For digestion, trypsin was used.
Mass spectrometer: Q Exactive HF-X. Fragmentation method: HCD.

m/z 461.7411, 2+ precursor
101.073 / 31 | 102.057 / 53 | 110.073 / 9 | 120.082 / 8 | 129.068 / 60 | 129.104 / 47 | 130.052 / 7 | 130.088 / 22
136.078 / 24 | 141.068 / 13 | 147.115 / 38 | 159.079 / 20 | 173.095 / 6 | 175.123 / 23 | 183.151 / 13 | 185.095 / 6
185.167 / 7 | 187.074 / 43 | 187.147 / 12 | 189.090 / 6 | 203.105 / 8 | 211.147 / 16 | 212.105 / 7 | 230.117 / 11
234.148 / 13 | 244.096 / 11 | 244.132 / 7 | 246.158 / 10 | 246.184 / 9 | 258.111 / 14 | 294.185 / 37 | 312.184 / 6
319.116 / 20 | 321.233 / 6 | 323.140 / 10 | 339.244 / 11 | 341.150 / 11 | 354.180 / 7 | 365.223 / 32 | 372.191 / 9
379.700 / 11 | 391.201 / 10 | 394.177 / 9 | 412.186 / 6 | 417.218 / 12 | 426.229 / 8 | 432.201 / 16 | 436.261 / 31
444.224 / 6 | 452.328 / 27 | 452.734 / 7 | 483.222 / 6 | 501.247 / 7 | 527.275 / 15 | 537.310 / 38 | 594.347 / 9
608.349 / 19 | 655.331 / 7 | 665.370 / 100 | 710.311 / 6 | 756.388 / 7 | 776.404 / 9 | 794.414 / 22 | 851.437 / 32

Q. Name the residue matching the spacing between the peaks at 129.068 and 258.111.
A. Between the peaks lies a gap of 129.043, matching glutamate (E), for which the residue mass is 129.043.

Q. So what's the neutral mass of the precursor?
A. By the relation M = (m/z − 1.00728) × 2, M is 921.468 Da.

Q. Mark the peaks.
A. y1 147.115 | y2 294.185 | y3 365.223 | y4 436.261 | y5 537.310 | y6 608.349 | y7 665.370 | y8 794.414 | y9 851.437 | b2 129.068 | b3 258.111 | y1-H2O 129.104 | y1-NH3 130.088 | y8-H2O 776.404 | y9-H2O++ 417.218 | a2 101.073 | a3 230.117 | p-H2O++ 452.734 | internal GE-CO 159.079 | internal AT 173.095 | internal GE 187.074 | internal GEG 244.096 | internal ATA 244.132 | internal TAAF 391.201 | imm(E) 102.057 | imm(F) 120.082

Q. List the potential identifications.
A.
  AGEGATAAFK	firm, 99%

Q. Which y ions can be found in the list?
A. y1, y2, y3, y4, y5, y6, y7, y8 and y9.